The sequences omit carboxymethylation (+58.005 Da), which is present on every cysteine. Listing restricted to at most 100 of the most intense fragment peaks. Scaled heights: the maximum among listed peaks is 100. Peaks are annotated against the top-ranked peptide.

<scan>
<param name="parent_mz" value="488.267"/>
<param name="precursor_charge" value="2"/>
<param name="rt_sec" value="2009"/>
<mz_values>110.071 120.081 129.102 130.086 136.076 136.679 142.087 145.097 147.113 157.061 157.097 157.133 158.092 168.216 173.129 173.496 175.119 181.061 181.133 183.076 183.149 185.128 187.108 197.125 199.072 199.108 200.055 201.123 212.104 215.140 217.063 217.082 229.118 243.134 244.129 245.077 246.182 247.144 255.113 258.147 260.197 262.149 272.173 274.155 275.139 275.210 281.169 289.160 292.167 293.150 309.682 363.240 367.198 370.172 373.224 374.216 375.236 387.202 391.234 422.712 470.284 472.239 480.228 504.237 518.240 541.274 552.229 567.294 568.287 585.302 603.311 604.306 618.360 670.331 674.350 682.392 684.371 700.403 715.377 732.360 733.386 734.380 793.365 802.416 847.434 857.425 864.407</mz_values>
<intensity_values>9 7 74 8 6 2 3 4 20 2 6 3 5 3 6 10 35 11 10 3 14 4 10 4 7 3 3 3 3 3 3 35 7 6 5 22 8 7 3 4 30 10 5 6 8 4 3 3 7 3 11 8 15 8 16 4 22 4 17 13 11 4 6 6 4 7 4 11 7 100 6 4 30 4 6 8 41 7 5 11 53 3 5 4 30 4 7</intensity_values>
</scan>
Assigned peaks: 136.076 -> immonium Y, 158.092 -> y1-NH3+, 175.119 -> y1+, 274.155 -> b2-H2O+, 275.139 -> b2-NH3+, 292.167 -> b2+, 293.150 -> y5++, 363.240 -> a3+, 370.172 -> y3-NH3+, 373.224 -> b3-H2O+, 387.202 -> y3+, 391.234 -> b3+, 470.284 -> b4-H2O+, 567.294 -> y5-H2O+, 585.302 -> y5+, 684.371 -> y6+, 847.434 -> y7+
Sequences that fit:
  KYVPTPDR (98%)
Mods: none
Calculated monoisotopic mass: 974.5185 Da
Source protein: Cell surface hyaluronidase CEMIP2 (CEMIP2, Q9UHN6)
Species: Homo sapiens

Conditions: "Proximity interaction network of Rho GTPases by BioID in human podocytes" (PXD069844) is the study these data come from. Sample species: Homo sapiens. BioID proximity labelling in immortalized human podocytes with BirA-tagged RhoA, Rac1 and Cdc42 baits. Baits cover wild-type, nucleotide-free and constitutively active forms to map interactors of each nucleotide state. Conditions of this sample: material: immortalized podocytes, streptavidin pulldown; treatment: BioID bait Rac1; genotype: nucleotide-free mutant. The proteins underwent trypsin digestion. The experiment used Orbitrap Fusion as its mass spectrometer.